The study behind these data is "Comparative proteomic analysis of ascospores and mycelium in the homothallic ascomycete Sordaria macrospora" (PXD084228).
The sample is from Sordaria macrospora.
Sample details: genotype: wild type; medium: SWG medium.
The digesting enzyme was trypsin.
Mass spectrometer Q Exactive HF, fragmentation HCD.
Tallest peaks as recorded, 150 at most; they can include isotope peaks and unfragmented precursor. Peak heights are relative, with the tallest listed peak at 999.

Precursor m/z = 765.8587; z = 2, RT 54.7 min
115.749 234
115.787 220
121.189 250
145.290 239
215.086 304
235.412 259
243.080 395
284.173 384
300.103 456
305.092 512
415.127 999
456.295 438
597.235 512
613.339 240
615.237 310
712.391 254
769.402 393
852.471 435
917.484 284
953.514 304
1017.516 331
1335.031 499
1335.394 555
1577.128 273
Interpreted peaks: 215.086 a2; 243.080 b2; 284.173 y2; 300.103 b3; 415.127 b4; 597.235 b6-H2O; 615.237 b6; 712.391 y6; 769.402 y7; 852.471 y8-CH4SO; 1017.516 y9
Candidate sequences:
1. C[Pyro-carbamidomethyl]VGDVTFGPM[Oxidation]LAHK (75%)